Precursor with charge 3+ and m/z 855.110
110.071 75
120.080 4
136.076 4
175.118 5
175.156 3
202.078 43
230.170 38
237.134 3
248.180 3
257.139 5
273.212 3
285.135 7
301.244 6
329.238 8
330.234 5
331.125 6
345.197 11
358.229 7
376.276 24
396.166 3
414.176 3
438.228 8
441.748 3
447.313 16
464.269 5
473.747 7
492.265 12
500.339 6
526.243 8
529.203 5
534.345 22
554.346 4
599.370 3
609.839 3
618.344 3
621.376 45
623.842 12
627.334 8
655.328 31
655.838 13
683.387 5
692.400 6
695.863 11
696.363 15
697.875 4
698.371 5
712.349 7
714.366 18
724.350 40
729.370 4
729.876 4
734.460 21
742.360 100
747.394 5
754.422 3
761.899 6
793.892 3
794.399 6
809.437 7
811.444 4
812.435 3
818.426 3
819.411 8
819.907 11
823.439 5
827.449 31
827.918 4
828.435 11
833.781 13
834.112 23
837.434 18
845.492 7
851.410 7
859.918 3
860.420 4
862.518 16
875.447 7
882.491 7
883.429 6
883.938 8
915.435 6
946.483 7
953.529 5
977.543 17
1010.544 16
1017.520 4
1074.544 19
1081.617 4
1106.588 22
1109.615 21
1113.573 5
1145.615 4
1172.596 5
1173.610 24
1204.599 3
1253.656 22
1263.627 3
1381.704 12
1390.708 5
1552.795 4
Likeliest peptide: [TMT6plex]-QM[Oxidation]IEAGAAGVHFEDQLSSAK[TMT6plex]
Posterior probability: 99%
Molecular formula: C105[13C]8H181N27[15N]2O36S
Explained intensity: 52%
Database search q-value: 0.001
Order not shown by the fragments: M2-I3
Explained peaks: 110.07 = imm(H), 120.08 = imm(F), 230.17 = tag ion, 330.23 = a1, 358.23 = b1, 376.28 = y1, 396.17 = int(HFE-H2O), 414.18 = int(HFE), 447.31 = y2, 529.20 = int(HFED), 534.35 = y3, 554.35 = b3-CH4SO, 618.34 = b3, 621.38 = y4, 627.33 = y9++, 655.84 = b11++, 683.39 = b4-CH4SO, 695.86 = y10++, 696.36 = y10++ isotope, 729.37 = b12++, 729.88 = b12++ isotope, 734.46 = y5, 747.39 = b4, 793.89 = b13++, 794.40 = b13++ isotope, 818.43 = b5, 833.78 = parent-CH4SO+++, 834.11 = parent-CH4SO+++ isotope, 845.49 = y6-NH3, 851.41 = b14++, 862.52 = y6, 875.45 = b6, 882.49 = b7-CH4SO, 915.44 = b15++, 946.48 = b7, 953.53 = b8-CH4SO, 977.54 = y7, 1010.54 = b9-CH4SO, 1017.52 = b8, 1074.54 = b9, 1106.59 = y8, 1109.62 = b10-CH4SO, 1145.62 = a10, 1173.61 = b10, 1253.66 = y9, 1390.71 = y10

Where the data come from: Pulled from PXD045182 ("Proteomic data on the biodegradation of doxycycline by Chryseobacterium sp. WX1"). organism=Chryseobacterium sp. P567. The sample: strain: WX1; material: cells; time: 24 h; medium: doxycycline degradation medium. Protease used: trypsin. Instrument: Orbitrap Exploris 480, HCD.